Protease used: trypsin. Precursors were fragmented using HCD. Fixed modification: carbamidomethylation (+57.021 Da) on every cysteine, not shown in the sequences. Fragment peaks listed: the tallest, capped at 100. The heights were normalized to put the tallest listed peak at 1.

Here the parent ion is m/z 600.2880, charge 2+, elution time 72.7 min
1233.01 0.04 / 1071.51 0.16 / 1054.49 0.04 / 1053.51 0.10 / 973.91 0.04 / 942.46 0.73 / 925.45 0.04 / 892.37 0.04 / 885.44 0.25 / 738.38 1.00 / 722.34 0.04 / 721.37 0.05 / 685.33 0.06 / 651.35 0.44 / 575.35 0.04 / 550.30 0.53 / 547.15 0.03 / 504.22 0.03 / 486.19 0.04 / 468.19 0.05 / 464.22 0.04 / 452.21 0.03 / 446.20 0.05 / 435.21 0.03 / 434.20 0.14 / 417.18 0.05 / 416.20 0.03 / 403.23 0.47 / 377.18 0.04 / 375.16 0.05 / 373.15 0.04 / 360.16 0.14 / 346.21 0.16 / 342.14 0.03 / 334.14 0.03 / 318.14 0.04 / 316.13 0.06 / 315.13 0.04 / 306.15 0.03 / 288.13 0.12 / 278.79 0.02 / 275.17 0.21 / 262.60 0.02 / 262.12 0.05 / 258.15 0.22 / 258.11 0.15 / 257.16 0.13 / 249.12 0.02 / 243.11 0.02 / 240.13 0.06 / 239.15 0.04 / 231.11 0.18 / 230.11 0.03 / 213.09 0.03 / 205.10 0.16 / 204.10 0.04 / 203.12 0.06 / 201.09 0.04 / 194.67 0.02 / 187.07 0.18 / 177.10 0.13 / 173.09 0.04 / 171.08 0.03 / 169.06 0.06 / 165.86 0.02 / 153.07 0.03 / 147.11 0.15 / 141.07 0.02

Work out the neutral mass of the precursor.
1198.561 Da, calculated as (m/z − 1.00728) × 2.

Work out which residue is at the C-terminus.
It is lysine (K).

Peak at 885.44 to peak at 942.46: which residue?
Gap 57.02: glycine (G), residue mass 57.02.

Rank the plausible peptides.
1. GAEGFSTFGAQK | very strong, 99%

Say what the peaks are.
[(147.11, "y1"), (169.06, "internal-EG-H2O"), (173.09, "internal-AE-CO"), (177.10, "internal-GF-CO"), (187.07, "internal-EG"), (201.09, "internal-AE"), (205.10, "internal-GF"), (230.11, "a3"), (231.11, "internal-TF-H2O"), (249.12, "internal-TF"), (257.16, "y2-H2O"), (258.11, "b3"), (258.15, "y2-NH3"), (275.17, "y2"), (288.13, "internal-TFG-H2O"), (306.15, "internal-TFG"), (315.13, "b4"), (316.13, "internal-EGF-H2O"), (334.14, "internal-EGF"), (346.21, "y3"), (377.18, "internal-TFGA"), (403.23, "y4"), (550.30, "y5"), (651.35, "y6"), (738.38, "y7"), (885.44, "y8"), (942.46, "y9"), (1053.51, "y10-H2O"), (1071.51, "y10")]